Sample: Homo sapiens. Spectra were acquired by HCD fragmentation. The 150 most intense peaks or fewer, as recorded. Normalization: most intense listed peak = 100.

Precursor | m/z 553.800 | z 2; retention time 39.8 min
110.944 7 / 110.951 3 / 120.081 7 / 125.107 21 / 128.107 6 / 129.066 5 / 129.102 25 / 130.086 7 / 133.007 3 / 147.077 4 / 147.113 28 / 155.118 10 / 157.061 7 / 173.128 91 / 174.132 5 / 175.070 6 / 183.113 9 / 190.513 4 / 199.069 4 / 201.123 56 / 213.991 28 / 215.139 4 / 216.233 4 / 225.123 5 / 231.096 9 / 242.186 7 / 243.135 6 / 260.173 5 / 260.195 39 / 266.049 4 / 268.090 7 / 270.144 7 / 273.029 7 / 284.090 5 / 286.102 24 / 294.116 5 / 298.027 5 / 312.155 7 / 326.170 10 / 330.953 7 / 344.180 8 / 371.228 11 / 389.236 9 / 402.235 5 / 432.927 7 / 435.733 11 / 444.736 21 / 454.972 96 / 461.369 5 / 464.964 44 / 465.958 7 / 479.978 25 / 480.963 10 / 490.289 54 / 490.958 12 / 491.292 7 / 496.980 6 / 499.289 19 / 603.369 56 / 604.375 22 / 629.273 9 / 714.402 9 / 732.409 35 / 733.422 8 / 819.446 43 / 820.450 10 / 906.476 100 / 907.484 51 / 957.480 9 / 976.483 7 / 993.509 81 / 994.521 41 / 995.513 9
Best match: LSSSELTELK [very strong]
Elemental formula: C47H83N11O19
Theoretical neutral mass: 1105.5867 Da
Matched intensity: 66%
Bond coverage: 9 of 9
From protein: FAS-associated death domain protein (FADD, Q13158)
Residues: 15-24
Residues the ladder does not order: none
Identified fragments: 906.48 is y8, 173.13 is a2, 993.51 is y9, 201.12 is b2, 603.37 is y5, 490.29 is y4, 907.48 is y8 iso1, 819.45 is y7, 994.52 is y9 iso1, 260.20 is y2, 732.41 is y6, 147.11 is y1, 129.10 is y1-H2O, 604.38 is y5 iso1, 444.74 is y8-H2O²⁺, 371.23 is y3-H2O, 820.45 is y7 iso1, 326.17 is int(ELT-H2O), 231.10 is int(TE), 183.11 is b2-H2O, 389.24 is y3, 714.40 is y6-H2O, 344.18 is int(ELT), 242.19 is y2-H2O, 130.09 is y1-NH3, 976.48 is y9-NH3, 491.29 is y4 iso1, 157.06 is int(SS-H2O), 270.14 is b3-H2O, 175.07 is int(SS), 243.14 is int(EL), 174.13 is a2 iso1, 225.12 is int(EL-H2O), 147.08 is int(SS-CO), 215.14 is int(LT)